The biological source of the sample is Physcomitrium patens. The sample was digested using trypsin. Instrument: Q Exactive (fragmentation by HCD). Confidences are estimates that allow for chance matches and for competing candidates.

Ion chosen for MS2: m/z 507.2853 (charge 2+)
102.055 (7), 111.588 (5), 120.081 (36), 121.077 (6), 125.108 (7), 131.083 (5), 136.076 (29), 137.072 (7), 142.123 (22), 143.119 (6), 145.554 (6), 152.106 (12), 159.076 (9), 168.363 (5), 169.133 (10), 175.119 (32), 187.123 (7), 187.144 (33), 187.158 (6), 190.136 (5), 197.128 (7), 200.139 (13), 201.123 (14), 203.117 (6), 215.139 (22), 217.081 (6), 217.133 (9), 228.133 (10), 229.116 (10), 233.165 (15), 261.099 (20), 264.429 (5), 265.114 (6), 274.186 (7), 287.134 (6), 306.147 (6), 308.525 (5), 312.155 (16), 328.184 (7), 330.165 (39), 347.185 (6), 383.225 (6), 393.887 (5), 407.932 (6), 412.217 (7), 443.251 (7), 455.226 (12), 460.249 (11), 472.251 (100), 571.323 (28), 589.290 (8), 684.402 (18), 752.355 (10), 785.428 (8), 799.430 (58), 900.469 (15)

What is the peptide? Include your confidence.
LTDLVPAER
Confidence: high, 99%

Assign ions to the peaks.
immonium E 102.055; y1 175.119; a2 187.144; b2-H2O 197.128; internal DL-CO 201.123; b2 215.139; internal TD 217.081; internal DL 229.116; y2-NH3 287.134; b3-H2O 312.155; internal DLV 328.184; b3 330.165; b4 443.251; y4-NH3 455.226; y4 472.251; y5 571.323; y6 684.402; y7 799.430; y8 900.469

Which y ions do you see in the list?
y1, y4, y5, y6, y7 and y8.

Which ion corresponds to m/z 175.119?
mz=175.119; ion=y1; description=the last residue (R), charge 1+

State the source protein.
TCTP domain-containing protein (LOC112295590, A9RWX8), residues 100 to 108.

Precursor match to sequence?
m/z calculated: 507.2849. Resulting error: +0.7 ppm.